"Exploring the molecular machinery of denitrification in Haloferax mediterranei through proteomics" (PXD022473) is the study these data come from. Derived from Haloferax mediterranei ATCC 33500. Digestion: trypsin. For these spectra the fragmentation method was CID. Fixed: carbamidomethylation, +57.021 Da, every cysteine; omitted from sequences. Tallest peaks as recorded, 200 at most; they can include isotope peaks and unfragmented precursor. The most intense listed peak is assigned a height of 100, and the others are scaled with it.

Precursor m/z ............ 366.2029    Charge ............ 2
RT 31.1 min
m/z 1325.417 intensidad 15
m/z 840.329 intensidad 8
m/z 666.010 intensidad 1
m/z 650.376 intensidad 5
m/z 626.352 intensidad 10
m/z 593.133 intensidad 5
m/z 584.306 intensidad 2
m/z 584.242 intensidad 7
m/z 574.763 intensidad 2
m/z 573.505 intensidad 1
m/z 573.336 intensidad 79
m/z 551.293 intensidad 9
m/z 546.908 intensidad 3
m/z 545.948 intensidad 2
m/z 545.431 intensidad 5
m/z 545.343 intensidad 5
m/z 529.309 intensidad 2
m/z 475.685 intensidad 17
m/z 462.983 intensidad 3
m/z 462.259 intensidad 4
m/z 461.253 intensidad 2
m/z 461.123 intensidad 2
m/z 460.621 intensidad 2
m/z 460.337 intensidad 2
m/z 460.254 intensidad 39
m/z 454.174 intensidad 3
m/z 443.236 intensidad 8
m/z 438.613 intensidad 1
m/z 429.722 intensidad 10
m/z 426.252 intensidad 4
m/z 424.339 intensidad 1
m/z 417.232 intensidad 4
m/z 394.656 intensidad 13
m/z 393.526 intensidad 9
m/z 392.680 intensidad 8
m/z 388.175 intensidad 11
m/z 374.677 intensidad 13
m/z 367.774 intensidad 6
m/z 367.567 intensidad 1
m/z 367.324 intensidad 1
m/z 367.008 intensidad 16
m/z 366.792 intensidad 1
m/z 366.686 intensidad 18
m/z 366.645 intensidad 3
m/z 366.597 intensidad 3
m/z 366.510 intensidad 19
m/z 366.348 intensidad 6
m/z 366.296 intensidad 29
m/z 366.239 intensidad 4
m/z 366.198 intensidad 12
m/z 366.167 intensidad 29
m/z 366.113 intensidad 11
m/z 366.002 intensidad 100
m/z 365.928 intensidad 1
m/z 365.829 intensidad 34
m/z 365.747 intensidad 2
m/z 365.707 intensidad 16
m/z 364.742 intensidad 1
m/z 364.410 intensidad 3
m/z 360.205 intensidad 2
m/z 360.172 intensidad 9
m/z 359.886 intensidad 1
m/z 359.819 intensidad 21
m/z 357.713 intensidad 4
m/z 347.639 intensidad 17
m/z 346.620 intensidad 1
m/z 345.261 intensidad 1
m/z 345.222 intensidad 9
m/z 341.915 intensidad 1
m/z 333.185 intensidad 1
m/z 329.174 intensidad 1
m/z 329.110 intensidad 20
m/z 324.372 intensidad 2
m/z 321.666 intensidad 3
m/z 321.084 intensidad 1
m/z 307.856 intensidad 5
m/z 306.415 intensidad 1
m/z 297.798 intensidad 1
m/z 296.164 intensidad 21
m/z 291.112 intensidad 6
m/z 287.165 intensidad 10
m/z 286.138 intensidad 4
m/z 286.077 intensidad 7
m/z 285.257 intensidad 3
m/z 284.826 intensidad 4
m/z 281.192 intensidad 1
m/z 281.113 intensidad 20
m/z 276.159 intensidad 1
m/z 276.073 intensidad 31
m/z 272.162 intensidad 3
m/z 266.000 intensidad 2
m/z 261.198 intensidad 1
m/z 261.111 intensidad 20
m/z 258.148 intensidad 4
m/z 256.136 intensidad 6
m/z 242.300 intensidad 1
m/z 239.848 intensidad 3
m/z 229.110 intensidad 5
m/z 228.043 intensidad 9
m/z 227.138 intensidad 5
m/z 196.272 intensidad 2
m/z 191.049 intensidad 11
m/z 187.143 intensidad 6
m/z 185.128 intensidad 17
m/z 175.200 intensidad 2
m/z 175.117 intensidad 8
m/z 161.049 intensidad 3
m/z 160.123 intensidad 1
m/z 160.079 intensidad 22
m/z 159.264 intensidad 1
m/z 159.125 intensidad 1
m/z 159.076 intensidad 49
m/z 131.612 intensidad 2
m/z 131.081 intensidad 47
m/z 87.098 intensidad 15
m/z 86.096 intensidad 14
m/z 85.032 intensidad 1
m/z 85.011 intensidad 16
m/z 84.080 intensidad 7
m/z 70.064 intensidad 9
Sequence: SALDGLR - likely
Fragment annotation: 175.117 y1, 345.222 y3, 460.254 y4, 573.336 y5, 287.165 y5(2+), 159.076 b2, 272.162 b3, 626.352 y6-H2O, 131.081 a2, 286.138 int. LDG, 86.096 imm. L/I